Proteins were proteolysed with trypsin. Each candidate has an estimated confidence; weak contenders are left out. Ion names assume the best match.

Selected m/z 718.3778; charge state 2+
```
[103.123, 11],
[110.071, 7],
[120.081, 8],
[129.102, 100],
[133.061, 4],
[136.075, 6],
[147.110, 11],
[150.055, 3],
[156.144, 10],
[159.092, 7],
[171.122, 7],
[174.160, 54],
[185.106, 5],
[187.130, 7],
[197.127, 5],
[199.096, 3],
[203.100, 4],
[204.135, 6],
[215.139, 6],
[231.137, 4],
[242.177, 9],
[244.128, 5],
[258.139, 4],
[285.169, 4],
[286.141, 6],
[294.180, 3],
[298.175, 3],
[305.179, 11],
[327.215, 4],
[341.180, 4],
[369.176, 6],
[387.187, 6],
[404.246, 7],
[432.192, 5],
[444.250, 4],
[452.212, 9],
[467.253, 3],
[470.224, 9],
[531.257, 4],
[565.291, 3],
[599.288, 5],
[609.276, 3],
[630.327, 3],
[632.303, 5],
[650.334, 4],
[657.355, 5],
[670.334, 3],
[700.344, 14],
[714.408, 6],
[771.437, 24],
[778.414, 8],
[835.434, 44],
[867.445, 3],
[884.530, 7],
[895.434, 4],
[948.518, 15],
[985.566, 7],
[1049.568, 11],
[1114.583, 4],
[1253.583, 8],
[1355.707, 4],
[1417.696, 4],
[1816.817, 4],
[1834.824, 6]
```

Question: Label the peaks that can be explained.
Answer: 129.102 -> y1-H2O, 147.110 -> y1, 204.135 -> y2, 286.141 -> b3, 305.179 -> y3, 369.176 -> b4-H2O, 387.187 -> b4, 404.246 -> y4, 470.224 -> b5-H2O, 771.437 -> y9-CH4SO, 778.414 -> y8, 835.434 -> y9, 948.518 -> y10, 985.566 -> y11-CH4SO, 1049.568 -> y11

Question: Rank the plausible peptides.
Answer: GDLTTIGGAM(ox)VVTGK (0.99)

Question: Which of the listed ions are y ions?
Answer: y1, y2, y3, y4, y8, y9, y10 and y11.

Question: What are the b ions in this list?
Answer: b3 and b4.